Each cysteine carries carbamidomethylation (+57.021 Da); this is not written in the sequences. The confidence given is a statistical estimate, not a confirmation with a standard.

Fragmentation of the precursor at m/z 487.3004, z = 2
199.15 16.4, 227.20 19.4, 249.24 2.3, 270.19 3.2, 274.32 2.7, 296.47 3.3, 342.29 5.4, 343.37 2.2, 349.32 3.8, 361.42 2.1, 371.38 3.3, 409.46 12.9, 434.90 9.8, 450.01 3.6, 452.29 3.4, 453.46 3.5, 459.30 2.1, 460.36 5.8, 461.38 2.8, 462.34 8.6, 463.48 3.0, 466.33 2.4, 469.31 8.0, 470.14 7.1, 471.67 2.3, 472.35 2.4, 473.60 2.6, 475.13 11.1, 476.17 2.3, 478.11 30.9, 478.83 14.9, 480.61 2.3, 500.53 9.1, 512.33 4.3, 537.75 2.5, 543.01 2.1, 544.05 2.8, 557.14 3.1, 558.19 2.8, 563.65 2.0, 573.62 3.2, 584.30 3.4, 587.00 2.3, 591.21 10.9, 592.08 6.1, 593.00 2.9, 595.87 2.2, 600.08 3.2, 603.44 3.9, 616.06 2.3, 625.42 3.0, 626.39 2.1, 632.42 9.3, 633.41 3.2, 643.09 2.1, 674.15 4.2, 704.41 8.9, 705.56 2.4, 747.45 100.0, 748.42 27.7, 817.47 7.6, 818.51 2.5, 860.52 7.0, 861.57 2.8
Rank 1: ILDGIITTK (near certain, 99%)
PTMs: none
Error: +0.7 ppm
Backbone bonds with an ion: 5 of 8
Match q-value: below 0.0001
Neutral mass: 972.586 Da
Order not shown by the fragments: G4-I5, T7-K9
Peak identities: [(349.32, "y3"), (462.34, "y4"), (632.42, "y6"), (747.45, "y7"), (860.52, "y8"), (227.20, "b2"), (342.29, "b3"), (512.33, "b5"), (625.42, "b6"), (199.15, "a2"), (478.11, "prec-H2O++"), (463.48, "y4 isotope"), (633.41, "y6 isotope"), (748.42, "y7 isotope"), (861.57, "y8 isotope")]

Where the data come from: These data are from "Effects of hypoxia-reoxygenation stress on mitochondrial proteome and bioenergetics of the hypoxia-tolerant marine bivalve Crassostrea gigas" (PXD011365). Taxonomy: Magallana gigas. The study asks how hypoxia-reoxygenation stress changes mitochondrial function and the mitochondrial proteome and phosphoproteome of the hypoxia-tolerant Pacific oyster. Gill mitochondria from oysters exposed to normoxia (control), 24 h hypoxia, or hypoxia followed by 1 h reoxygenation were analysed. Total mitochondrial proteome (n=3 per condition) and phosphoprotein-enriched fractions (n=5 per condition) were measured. Experimental condition: material: gill mitochondria; extract: phosphoprotein-enriched mitochondrial proteins. Cleavage enzyme: trypsin. Fragment tolerance: 0.5 m/z.